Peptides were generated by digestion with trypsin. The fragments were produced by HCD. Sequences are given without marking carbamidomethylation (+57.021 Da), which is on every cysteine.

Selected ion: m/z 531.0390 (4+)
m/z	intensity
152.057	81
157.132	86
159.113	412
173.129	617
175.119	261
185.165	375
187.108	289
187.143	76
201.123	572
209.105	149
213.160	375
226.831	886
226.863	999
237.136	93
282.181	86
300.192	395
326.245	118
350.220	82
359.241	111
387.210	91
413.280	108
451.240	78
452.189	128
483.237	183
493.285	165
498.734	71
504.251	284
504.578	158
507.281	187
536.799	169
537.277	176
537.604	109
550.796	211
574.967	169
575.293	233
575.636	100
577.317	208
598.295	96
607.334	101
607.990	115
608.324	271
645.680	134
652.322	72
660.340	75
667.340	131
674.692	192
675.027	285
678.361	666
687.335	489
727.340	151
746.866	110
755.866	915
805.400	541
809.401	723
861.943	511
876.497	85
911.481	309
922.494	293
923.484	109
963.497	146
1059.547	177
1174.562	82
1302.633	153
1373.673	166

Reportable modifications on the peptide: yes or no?
No.

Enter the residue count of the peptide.
Residue count: 19.

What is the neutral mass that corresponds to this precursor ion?
The m/z less the proton mass (1.00728), all multiplied by 4, is 2120.127 Da.

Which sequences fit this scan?
VSLVLVHAQDHLMTSMLAR [99%]

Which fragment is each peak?
175.119: y1 +R
359.241: y3 +LA
577.317: y5 +SM
678.361: y6 +T
809.401: y7 +M
922.494: y8 +L
1059.547: y9 +H
1174.562: y10 +D
1302.633: y11 +Q
1373.673: y12 +A
687.335: y12^2+
755.866: y13^2+ +H
504.251: y13^3+
805.400: y14^2+ +V
537.277: y14^3+
861.943: y15^2+ +L
574.967: y15^3+
911.481: y16^2+ +V
607.990: y16^3+
645.680: y17^3+ +L
674.692: y18^3+ +S
187.108: b2 +VS
300.192: b3 +L
660.340: y6-18
746.866: y13-18^2+
282.181: b3-18
159.113: a2
173.129: int(SL-28)
185.165: int(LV-28)
201.123: int(SL)
209.105: int(HA)
213.160: int(LV)
237.136: int(VH)
326.245: int(LVL)
350.220: int(LVH)
413.280: int(SLVL)
452.189: int(HAQD)
483.237: int(HLMT)
675.027: y18^3+ 13C

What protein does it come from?
PTS system N,N'-diacetylchitobiose-specific EIIA component (chbA, P69793), residues 83 to 101.

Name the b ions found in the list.
b2 and b3.

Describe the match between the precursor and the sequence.
Using the theoretical m/z of 531.0381, one obtains an error of +1.6 ppm.